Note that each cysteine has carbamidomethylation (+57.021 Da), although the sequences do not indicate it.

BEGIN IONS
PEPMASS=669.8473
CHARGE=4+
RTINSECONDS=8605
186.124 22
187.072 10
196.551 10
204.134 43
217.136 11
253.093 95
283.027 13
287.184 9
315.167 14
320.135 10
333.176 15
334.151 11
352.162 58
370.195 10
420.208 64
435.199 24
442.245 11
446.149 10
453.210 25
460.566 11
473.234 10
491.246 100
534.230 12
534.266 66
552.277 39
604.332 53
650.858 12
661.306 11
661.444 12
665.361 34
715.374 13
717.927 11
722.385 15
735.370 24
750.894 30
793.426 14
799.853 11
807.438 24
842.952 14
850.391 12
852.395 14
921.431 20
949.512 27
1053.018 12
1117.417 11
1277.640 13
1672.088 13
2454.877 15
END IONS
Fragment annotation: 204.134 -> y(2) +GK, 333.176 -> y(3) +E, 420.208 -> y(4) +S, 491.246 -> y(5) +A, 604.332 -> y(6) +L, 735.370 -> y(7) +M, 850.391 -> y(8) +D, 921.431 -> y(9) +A, 253.093 -> b(2) +DH, 352.162 -> b(3) +V, 453.210 -> b(4) +T, 552.277 -> b(5) +V, 665.361 -> b(6) +I, 722.385 -> b(7) +G, 793.426 -> b(8) +A, 949.512 -> b(10) +GV, 650.858 -> b(13)^2+ +TLH, 715.374 -> b(14)^2+ +E, 750.894 -> b(15)^2+ +A, 807.438 -> b(16)^2+ +L, 842.952 -> b(17)^2+ +A, 186.124 -> y(2)-18, 315.167 -> y(3)-18, 473.234 -> y(5)-18, 334.151 -> b(3)-18, 435.199 -> b(4)-18, 534.266 -> b(5)-18, 187.072 -> int AD
Candidate peptides: {"DHVTVIGAGVTLHEALAAADMLASEGK": "secure"}
Modified residues: none
Calculated mass: 2675.3589 Da
Precursor mass error: +0.5 ppm
Bonds covered: 21 of 26
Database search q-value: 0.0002
Source protein: Transketolase (TKTL2, A0A671USA3)
Location: 510-536
Precursor neutral mass: 2675.360 Da

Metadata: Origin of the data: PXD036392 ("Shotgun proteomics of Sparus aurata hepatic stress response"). Taxonomy: Sparus aurata. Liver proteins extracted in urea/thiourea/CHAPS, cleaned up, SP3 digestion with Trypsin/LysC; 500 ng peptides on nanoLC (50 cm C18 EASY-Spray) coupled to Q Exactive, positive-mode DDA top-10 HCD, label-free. The peptides come from proteins digested with trypsin. Run on Q Exactive.